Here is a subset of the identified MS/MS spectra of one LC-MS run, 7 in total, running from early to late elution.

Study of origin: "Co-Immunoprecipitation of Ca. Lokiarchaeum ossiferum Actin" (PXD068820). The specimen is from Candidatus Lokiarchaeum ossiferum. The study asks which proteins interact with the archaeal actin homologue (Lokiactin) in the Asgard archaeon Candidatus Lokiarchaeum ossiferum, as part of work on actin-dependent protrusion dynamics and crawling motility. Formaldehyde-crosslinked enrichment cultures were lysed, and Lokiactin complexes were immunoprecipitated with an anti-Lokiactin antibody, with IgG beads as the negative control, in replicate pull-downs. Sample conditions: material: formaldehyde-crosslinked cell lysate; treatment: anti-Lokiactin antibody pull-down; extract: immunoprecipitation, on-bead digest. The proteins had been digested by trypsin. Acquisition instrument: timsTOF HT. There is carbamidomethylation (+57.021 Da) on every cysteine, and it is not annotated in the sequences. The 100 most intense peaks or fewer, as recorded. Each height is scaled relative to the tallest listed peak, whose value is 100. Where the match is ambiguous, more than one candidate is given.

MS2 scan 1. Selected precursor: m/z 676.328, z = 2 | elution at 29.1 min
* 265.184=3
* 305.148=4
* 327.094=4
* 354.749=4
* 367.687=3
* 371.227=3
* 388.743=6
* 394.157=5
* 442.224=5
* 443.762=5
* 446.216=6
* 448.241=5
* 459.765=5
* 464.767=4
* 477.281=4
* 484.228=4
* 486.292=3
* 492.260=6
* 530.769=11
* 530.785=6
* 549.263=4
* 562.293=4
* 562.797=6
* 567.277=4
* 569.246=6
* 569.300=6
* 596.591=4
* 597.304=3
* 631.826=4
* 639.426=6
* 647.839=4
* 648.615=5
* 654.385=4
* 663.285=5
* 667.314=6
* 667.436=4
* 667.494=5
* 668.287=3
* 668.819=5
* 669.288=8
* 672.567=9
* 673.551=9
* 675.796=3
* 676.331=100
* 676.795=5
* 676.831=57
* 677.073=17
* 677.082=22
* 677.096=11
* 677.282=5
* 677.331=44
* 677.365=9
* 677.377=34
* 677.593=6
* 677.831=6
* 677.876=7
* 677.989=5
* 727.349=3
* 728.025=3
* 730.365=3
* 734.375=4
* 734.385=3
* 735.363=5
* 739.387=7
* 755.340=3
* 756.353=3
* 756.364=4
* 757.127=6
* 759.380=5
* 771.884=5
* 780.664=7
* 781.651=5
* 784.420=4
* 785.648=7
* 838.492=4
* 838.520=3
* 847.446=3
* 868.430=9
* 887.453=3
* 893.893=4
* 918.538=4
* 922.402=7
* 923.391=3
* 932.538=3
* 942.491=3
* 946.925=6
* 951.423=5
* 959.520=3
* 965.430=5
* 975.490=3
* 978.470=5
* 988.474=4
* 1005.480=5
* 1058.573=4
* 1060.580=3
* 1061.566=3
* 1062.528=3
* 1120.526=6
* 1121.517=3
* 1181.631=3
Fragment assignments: 484.23 = y4, 597.30 = y5, 734.38 = y6, 367.69 = y6 2+, 847.45 = y7, 755.34 = b7, 868.43 = b8, 1005.48 = b9, 1120.53 = b10, 988.47 = b9-NH3, 727.35 = a7, 667.31 = precursor-H2O 2+, 676.33 = precursor 2+, 676.83 = precursor 2+ isotope
Rank 1: GGDFQLHLHDGR (confidence 90%)
Theoretical neutral mass: 1350.6429 Da; Matched intensity: 29%; Bonds covered: 6 of 11; Taxon: Candidatus Lokiarchaeum; Precursor neutral mass: 1350.641 Da

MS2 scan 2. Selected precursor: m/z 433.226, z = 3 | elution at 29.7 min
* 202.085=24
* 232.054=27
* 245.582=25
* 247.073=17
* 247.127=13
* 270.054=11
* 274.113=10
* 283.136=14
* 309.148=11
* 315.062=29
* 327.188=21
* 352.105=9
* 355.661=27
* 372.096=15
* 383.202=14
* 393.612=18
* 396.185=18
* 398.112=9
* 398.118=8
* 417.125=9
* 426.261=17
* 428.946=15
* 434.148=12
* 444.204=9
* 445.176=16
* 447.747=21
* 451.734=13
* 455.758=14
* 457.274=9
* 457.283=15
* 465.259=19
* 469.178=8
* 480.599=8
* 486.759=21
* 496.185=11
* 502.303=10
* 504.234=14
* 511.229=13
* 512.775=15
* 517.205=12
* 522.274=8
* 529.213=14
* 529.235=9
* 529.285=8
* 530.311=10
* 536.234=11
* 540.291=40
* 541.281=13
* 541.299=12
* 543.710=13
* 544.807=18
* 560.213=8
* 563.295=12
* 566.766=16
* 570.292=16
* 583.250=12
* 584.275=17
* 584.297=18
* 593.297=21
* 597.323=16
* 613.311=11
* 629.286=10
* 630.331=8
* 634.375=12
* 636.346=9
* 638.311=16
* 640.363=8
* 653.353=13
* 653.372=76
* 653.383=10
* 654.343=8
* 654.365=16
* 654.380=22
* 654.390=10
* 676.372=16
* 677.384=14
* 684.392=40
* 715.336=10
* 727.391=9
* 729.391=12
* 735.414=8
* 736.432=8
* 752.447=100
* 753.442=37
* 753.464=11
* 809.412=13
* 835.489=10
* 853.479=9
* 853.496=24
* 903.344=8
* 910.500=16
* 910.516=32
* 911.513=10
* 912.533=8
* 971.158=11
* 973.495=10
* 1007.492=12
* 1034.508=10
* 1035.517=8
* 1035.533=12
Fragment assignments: 540.29 = y4, 653.37 = y5, 327.19 = y5 2+, 752.45 = y6, 853.50 = y7, 910.52 = y8, 455.76 = y8 2+, 512.78 = y9 2+, 522.27 = y4-H2O, 636.35 = y5-NH3, 735.41 = y6-NH3, 835.49 = y7-H2O, 584.28 = y10-NH3 2+, 529.21 = b5-NH3, 541.30 = y4 isotope, 911.51 = y8 isotope
Rank 1: ICNGTVIDHIR (confidence 99%)
Theoretical neutral mass: 1296.6609 Da; Matched intensity: 26%; Bonds covered: 6 of 10; Taxon: Candidatus Lokiarchaeum; Precursor neutral mass: 1296.656 Da

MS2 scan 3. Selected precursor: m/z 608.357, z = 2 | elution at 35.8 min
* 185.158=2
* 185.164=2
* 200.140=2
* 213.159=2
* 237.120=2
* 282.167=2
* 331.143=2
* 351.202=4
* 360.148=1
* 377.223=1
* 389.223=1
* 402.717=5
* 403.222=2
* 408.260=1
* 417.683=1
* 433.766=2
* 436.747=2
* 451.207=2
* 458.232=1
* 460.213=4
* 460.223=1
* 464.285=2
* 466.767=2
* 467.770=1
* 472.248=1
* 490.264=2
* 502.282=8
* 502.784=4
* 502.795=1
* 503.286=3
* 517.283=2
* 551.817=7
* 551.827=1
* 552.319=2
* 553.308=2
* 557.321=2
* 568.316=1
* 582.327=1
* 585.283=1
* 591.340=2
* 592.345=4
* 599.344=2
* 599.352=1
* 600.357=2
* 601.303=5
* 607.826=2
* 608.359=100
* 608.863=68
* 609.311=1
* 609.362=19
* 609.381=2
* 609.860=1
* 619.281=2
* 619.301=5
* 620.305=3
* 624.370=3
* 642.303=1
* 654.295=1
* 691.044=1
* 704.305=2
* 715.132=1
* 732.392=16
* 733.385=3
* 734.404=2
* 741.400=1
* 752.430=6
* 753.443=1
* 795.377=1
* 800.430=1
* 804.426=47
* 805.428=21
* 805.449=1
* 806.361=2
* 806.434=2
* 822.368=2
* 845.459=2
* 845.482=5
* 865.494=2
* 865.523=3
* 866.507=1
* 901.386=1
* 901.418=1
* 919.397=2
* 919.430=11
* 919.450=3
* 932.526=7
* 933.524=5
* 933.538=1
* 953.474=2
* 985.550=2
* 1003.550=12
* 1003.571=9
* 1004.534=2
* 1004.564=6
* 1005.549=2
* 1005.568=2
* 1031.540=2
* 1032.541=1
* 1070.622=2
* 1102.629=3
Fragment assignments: 351.20 = y3, 464.29 = y4, 592.35 = y5, 804.43 = y7, 402.72 = y7 2+, 932.53 = y8, 466.77 = y8 2+, 1003.55 = y9, 502.28 = y9 2+, 1102.63 = y10, 551.82 = y10 2+, 213.16 = b2, 624.37 = b6, 752.43 = b7, 865.52 = b8, 985.55 = y9-H2O, 185.16 = a2, 599.35 = precursor-H2O 2+, 608.36 = precursor 2+, 200.14 = AK internal, 403.22 = y7 2+ isotope, 502.78 = y9 2+ isotope, 503.29 = y9 2+ 2nd isotope, 552.32 = y10 2+ isotope, 608.86 = precursor 2+ isotope, 609.36 = precursor 2+ 2nd isotope, 609.86 = precursor 2+ 3rd isotope, 805.43 = y7 isotope, 806.43 = y7 2nd isotope, 933.52 = y8 isotope, 933.54 = y8 isotope
Rank 1: LVAKPDQLFGK (confidence 99%)
Theoretical neutral mass: 1214.7023 Da; Matched intensity: 68%; Bonds covered: 7 of 10; Taxon: Candidatus Lokiarchaeum; Precursor neutral mass: 1214.699 Da

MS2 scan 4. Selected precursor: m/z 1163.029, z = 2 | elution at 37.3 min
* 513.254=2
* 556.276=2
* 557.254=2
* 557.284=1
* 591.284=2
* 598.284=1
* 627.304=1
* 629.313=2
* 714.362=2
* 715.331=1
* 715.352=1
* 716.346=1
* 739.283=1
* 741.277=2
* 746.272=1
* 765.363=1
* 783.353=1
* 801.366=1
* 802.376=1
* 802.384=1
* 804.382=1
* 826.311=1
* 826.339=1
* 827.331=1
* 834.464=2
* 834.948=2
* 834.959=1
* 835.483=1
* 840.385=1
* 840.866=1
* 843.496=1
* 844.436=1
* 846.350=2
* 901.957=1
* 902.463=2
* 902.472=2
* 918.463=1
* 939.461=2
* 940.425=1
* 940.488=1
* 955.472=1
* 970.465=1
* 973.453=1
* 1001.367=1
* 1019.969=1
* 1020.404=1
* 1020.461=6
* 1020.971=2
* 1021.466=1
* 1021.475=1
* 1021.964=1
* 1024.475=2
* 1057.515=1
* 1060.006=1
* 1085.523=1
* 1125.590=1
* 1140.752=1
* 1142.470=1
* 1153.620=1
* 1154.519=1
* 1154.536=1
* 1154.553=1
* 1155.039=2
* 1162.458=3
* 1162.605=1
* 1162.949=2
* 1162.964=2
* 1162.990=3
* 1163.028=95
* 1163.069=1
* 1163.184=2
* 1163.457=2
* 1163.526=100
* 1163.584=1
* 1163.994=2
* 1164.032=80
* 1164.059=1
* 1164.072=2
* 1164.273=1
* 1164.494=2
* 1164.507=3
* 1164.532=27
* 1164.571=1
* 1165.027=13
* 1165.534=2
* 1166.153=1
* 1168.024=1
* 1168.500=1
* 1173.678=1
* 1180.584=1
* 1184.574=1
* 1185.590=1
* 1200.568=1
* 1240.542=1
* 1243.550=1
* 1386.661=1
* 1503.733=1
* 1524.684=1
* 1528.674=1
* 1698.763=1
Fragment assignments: 739.28 = y6, 826.31 = y7, 1240.54 = y11, 1524.68 = y15, 1698.76 = y17, 1019.97 = y21 2+, 556.28 = b7, 627.30 = b8, 801.37 = b10, 1085.52 = b14, 1184.57 = b15, 1386.66 = b17, 840.87 = y17-H2O 2+, 783.35 = b10-H2O, 840.39 = b11-H2O, 1154.52 = precursor-NH3 2+, 1163.03 = precursor 2+
Rank 1: GGTAPTAASSGGGIVSDLSCQSCGK (confidence 90%)
Theoretical neutral mass: 2324.0373 Da; Matched intensity: 25%; Bonds covered: 9 of 24; Taxon: Candidatus Lokiarchaeum; Precursor neutral mass: 2324.043 Da

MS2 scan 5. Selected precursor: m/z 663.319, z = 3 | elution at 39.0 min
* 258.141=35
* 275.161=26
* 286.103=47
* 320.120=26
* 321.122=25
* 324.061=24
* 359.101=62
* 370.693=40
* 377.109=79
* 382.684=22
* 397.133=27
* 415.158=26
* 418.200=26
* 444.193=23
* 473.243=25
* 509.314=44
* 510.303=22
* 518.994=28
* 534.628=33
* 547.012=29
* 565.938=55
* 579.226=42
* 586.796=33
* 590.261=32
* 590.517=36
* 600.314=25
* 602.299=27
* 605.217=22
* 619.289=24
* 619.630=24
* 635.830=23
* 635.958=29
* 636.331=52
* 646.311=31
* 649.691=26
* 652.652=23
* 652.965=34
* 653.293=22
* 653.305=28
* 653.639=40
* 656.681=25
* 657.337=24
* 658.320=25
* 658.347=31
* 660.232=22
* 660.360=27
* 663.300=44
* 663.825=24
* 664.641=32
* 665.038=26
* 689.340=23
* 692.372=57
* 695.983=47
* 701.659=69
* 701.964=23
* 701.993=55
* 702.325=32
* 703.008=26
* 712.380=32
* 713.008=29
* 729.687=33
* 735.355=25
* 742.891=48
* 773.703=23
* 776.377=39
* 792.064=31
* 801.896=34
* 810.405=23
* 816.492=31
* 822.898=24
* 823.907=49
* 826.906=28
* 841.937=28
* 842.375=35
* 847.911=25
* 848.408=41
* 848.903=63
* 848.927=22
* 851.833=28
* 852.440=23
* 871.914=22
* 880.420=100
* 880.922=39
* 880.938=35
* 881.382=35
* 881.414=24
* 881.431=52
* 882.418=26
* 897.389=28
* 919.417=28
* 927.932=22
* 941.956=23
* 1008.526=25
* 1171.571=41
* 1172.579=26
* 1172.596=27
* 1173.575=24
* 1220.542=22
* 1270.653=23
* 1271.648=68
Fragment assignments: 509.31 = y4, 852.44 = y7, 1008.53 = y9, 1171.57 = y10, 1270.65 = y11, 635.83 = y11 2+, 692.37 = y12 2+, 742.89 = y13 2+, 822.90 = y14 2+, 880.42 = y15 2+, 605.22 = b5, 418.20 = y7-NH3 2+, 871.91 = y15-NH3 2+, 880.92 = y15 2+ isotope, 1172.58 = y10 isotope, 1173.58 = y10 2nd isotope
Rank 1: DIDCTIVYGVNNDAYKK (confidence 90%)
Theoretical neutral mass: 1986.9357 Da; Matched intensity: 17%; Bonds covered: 9 of 16; Taxon: Candidatus Lokiarchaeum; Precursor neutral mass: 1986.935 Da

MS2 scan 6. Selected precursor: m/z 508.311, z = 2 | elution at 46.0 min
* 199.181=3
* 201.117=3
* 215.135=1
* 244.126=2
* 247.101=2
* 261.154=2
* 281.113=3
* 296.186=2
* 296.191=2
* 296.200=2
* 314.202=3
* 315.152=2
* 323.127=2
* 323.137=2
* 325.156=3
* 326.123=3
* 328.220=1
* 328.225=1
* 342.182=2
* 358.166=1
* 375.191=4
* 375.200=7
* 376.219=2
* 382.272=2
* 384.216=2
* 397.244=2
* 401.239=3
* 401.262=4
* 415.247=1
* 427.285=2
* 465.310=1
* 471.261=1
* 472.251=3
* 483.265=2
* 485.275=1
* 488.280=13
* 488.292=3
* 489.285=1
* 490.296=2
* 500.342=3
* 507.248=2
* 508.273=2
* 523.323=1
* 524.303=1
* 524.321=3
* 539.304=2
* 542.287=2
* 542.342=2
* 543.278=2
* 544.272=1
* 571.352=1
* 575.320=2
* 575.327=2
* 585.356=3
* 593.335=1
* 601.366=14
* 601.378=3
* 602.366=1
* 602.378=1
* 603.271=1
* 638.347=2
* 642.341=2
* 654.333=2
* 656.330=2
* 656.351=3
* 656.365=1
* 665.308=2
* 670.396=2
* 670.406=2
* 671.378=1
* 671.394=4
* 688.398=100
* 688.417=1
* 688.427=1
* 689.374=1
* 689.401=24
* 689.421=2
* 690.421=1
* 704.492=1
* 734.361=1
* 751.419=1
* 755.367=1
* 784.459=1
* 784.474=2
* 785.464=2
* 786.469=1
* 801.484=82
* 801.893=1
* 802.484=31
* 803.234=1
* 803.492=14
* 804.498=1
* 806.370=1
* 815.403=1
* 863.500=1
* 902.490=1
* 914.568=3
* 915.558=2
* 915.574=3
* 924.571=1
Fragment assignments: 261.15 = y2, 488.28 = y4, 601.37 = y5, 688.40 = y6, 801.48 = y7, 401.24 = y7 2+, 914.57 = y8, 215.14 = b2, 328.23 = b3, 415.25 = b4, 244.13 = y2-NH3, 471.26 = y4-NH3, 670.40 = y6-H2O, 671.38 = y6-NH3, 784.46 = y7-NH3, 397.24 = b4-H2O, 489.29 = y4 isotope, 602.37 = y5 isotope, 802.48 = y7 isotope, 803.49 = y7 2nd isotope, 804.50 = y7 3rd isotope, 915.57 = y8 isotope
Rank 1: TIISINLNK (confidence 95%)
Theoretical neutral mass: 1014.6073 Da; Matched intensity: 62%; Bonds covered: 6 of 8; Taxon: Candidatus Lokiarchaeum; Precursor neutral mass: 1014.607 Da

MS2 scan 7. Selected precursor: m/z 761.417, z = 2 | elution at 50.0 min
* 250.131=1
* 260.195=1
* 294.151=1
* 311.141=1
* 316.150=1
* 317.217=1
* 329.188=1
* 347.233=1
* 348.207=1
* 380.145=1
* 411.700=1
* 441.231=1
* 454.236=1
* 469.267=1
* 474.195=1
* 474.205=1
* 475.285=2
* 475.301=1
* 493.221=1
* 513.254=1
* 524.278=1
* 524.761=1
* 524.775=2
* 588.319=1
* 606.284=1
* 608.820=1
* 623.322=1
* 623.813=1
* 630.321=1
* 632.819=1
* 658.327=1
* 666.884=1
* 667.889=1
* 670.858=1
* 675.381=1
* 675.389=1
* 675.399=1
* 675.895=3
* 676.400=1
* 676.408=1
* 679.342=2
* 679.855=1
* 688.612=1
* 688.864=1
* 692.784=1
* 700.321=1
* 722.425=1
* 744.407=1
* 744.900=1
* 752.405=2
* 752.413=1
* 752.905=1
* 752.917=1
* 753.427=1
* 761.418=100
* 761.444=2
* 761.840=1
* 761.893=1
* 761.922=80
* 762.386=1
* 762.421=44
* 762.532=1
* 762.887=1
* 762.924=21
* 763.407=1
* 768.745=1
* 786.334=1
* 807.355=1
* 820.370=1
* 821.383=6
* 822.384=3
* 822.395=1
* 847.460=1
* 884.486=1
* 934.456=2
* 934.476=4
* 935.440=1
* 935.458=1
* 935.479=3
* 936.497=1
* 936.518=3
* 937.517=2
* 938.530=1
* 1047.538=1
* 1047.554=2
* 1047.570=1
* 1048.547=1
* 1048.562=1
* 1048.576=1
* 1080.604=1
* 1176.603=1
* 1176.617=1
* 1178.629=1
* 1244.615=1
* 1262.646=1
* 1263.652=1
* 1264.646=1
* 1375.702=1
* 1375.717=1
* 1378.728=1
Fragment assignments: 260.20 = y2, 347.23 = y3, 475.29 = y4, 1080.60 = y9, 675.39 = y11 2+, 658.33 = b6, 821.38 = b7, 934.46 = b8, 1047.55 = b9, 524.28 = b9 2+, 1262.65 = b11, 1375.72 = b12, 666.88 = y11-NH3 2+, 311.14 = b3-H2O, 1244.62 = b11-H2O, 623.32 = b11-NH3 2+, 679.86 = b12-NH3 2+, 630.32 = a6, 752.41 = precursor-H2O 2+, 761.42 = precursor 2+, 380.15 = SEY internal, 752.92 = precursor-H2O 2+ isotope, 822.38 = b7 isotope, 935.46 = b8 isotope, 1048.56 = b9 isotope, 1263.65 = b11 isotope, 1264.65 = b11 2nd isotope
Rank 1: GDRLSEYIIQSLK (confidence 99%)
Theoretical neutral mass: 1520.8199 Da; Matched intensity: 38%; Bonds covered: 9 of 12; Taxon: Candidatus Lokiarchaeum; Precursor neutral mass: 1520.819 Da